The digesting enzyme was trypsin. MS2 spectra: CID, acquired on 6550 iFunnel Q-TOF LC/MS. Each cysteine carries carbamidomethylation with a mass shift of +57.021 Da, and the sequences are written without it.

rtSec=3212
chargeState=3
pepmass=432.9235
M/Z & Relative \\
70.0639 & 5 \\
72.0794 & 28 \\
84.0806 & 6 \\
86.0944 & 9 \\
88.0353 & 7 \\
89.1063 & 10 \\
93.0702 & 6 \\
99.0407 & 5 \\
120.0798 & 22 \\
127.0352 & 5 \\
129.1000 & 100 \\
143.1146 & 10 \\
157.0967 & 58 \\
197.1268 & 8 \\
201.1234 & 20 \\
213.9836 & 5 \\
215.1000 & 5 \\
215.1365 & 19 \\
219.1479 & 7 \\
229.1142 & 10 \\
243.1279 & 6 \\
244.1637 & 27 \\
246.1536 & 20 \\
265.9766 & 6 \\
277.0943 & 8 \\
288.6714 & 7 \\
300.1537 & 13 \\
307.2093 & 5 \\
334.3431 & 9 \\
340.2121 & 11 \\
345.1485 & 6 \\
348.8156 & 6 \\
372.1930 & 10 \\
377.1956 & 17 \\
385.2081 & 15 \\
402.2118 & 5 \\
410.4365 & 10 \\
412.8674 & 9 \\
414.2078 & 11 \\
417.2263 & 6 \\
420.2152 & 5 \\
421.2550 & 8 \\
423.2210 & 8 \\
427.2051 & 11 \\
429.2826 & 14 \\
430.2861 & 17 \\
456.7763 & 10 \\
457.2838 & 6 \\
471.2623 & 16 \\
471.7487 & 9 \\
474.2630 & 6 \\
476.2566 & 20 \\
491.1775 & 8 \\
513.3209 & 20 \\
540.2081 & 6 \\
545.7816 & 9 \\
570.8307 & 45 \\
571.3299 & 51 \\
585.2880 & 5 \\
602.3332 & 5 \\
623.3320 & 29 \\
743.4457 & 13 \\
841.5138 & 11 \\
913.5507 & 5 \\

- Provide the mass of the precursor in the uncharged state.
  1295.749 Da. Working: subtract the proton mass 1.00728 from the m/z, then multiply by 3.

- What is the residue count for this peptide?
  Its length is 13 residues.

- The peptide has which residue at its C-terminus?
  It is lysine (K).

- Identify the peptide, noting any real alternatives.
  GVDIAVEALGKPK [0.99]

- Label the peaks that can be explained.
  70.0639 (immonium P), 72.0794 (immonium V), 84.0806 (immonium K-NH3), 86.0944 (immonium L/I), 129.1000 (a2+), 157.0967 (b2+), 215.1000 (internal-VD), 244.1637 (y2+), 300.1537 (internal-DIA), 307.2093 (y6++), 385.2081 (b4+), 421.2550 (y8++), 429.2826 (y4+), 456.7763 (y9++), 513.3209 (y10++), 570.8307 (y11++), 571.3299 (y11++ isotope), 841.5138 (y8+)

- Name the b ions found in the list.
  b2 and b4.